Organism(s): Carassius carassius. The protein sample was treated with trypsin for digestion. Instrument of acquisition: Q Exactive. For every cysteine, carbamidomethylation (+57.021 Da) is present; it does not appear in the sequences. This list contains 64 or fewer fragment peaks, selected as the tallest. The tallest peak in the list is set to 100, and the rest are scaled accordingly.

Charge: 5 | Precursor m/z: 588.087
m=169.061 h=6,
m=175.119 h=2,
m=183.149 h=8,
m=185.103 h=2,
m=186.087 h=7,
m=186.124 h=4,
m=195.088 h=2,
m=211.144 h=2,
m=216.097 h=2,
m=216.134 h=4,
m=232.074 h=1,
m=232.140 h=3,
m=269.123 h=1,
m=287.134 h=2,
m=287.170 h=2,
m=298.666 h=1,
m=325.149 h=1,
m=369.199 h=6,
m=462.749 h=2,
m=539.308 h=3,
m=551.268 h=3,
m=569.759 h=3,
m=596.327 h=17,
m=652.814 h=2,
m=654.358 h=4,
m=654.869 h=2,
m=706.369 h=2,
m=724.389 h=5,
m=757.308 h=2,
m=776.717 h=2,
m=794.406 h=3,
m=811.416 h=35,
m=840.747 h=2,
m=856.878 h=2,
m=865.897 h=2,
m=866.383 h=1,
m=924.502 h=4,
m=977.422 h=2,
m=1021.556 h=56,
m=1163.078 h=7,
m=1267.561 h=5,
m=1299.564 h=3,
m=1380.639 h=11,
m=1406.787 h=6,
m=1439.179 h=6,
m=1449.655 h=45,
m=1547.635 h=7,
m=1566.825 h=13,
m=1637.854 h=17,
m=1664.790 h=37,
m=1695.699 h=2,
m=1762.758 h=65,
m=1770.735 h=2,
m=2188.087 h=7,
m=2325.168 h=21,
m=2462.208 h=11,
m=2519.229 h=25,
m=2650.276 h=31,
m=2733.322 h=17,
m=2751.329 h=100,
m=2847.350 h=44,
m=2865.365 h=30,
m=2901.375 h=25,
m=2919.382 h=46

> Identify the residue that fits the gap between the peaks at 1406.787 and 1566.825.
gap=160.038; residue=cysteine (C) with carbamidomethylation; residue mass=160.031

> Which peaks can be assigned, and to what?
175.119 → y(1)
232.140 → y(2)
369.199 → y(3)
185.103 → y(3)(2+)
539.308 → y(5)
596.327 → y(6)
298.666 → y(6)(2+)
724.389 → y(7)
811.416 → y(8)
924.502 → y(9)
462.749 → y(9)(2+)
1021.556 → y(10)
654.358 → y(13)(2+)
1406.787 → y(14)
1566.825 → y(15)
1637.854 → y(16)
2188.087 → y(21)
2325.168 → y(22)
1163.078 → y(22)(2+)
2462.208 → y(23)
2519.229 → y(24)
2650.276 → y(25)
2751.329 → y(26)
2865.365 → y(27)
186.087 → b(2)
287.134 → b(3)
977.422 → b(9)
1299.564 → b(12)
2733.322 → y(26)-H2O
2847.350 → y(27)-H2O
169.061 → b(2)-NH3
269.123 → b(3)-H2O
757.308 → b(14)-NH3(2+)
856.878 → b(16)-H2O(2+)
1770.735 → b(17)-NH3
183.149 → int PI-CO
186.124 → int GK
195.088 → int GH
211.144 → int PI
216.097 → int NT
232.074 → int AC
287.170 → int TGK

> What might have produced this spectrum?
ANTMGHHDINAHACVTGKPISQGGIHGR, probability 0.99

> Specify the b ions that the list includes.
b2, b3, b9 and b12.

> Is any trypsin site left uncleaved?
None present.

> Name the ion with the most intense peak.
The ion y(26) accounts for m/z 2751.329: the last 26 residues (TMGHHDINAHACVTGKPISQGGIHGR), charge 1+.

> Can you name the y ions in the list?
y1, y2, y3, y5, y6, y7, y8, y9, y10, y13, y14, y15, y16, y21, y22, y23, y24, y25, y26 and y27.